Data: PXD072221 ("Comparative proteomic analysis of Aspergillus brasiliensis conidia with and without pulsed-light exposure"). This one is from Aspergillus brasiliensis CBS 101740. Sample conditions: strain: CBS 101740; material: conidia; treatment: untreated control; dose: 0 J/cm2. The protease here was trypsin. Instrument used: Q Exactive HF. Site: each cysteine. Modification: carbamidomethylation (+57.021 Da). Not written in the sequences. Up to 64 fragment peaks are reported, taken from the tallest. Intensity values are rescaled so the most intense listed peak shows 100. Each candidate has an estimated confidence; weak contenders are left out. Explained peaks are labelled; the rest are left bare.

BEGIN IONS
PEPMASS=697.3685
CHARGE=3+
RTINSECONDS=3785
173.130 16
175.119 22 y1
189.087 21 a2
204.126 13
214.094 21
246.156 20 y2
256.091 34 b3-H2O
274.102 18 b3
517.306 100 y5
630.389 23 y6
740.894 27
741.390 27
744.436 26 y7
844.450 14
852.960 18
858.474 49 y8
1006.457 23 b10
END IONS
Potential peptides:
- DTGIGM(ox)TKADLINNLGTIAR (90%)
PTMs: oxidation on M6
Formula: C87H152N26O31S
Theoretical neutral mass: 2089.0838 Da
Organism: Aspergillus brasiliensis
Measured neutral mass: 2089.084 Da